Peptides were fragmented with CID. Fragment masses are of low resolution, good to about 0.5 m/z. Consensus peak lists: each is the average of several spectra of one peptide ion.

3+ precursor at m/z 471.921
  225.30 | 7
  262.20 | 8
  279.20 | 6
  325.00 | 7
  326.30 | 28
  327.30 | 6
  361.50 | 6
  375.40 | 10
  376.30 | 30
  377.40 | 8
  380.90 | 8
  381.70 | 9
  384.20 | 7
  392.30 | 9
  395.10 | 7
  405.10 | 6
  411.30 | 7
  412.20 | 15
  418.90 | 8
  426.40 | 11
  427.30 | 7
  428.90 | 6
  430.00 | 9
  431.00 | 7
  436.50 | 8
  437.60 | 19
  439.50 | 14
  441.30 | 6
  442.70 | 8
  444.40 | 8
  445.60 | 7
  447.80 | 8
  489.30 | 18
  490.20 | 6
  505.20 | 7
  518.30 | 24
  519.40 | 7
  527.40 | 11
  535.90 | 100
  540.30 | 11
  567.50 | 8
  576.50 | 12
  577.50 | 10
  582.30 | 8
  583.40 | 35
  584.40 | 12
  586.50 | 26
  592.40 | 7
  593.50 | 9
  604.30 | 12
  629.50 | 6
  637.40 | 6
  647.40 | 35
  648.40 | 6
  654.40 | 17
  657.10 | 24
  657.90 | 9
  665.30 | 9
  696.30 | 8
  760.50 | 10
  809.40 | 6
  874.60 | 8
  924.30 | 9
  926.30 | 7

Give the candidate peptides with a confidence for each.
EITPVNIEEELK
Match probability: 99%

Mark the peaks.
y9++: 535.90
y5: 647.40
b3-H2O: 326.30
y10++: 586.50
y4: 518.30
b6: 654.40
b5: 540.30
y6: 760.50
b7-H2O++: 375.40
y6++: 380.90
y7: 874.60
y4 iso1: 519.40
b6-NH3: 637.40
b4: 441.30
y5 iso1: 648.40

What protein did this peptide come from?
DNA gyrase subunit A (gyrA, P0AES4), residues 7 to 18.

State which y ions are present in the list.
y4, y5, y6, y7, y9 and y10.